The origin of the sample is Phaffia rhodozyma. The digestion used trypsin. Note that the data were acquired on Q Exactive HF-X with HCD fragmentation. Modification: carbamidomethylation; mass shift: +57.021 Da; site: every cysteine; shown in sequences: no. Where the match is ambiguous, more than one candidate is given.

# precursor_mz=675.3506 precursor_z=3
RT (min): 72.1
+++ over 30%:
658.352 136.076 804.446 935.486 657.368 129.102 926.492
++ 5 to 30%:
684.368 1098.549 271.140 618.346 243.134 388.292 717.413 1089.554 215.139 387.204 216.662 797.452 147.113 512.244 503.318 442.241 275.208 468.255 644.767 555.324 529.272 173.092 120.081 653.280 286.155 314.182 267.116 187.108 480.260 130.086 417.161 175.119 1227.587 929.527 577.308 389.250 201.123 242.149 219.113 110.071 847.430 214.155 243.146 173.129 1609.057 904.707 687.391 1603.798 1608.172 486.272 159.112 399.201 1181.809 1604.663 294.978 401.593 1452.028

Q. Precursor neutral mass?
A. 2023.030 Da [(m/z − 1.00728) × 3].

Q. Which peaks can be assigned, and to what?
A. 147.113 y1 +K; 275.208 y2 +K; 388.292 y3 +L; 503.318 y4 +D; 618.346 y5 +D; 717.413 y6 +V; 804.446 y7 +S; 935.486 y8 +M; 1098.549 y9 +Y; 1227.587 y10 +E; 314.182 b2 +AK[GG]; 442.241 b3 +Q; 555.324 b4 +I; 684.368 b5 +E; 797.452 b6 +L; 926.492 b7 +E; 1089.554 b8 +Y; 129.102 y1-18; 130.086 y1-17; 159.112 internal SV-28; 187.108 internal SV; 214.155 internal QI-28; 215.139 internal IE-28; 242.149 internal QI; 243.134 internal IE; 417.161 internal SVDD; 136.076 immonium Y

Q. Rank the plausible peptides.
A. AK[GG]QIELEYMSVDDLKK, 99%

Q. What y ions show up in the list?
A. y1, y2, y3, y4, y5, y6, y7, y8, y9 and y10.

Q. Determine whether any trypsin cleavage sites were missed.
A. Yes, 1: after K15.

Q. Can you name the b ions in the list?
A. b2, b3, b4, b5, b6, b7 and b8.

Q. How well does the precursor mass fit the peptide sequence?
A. The m/z should be 675.3505 in theory, so the error is +0.2 ppm.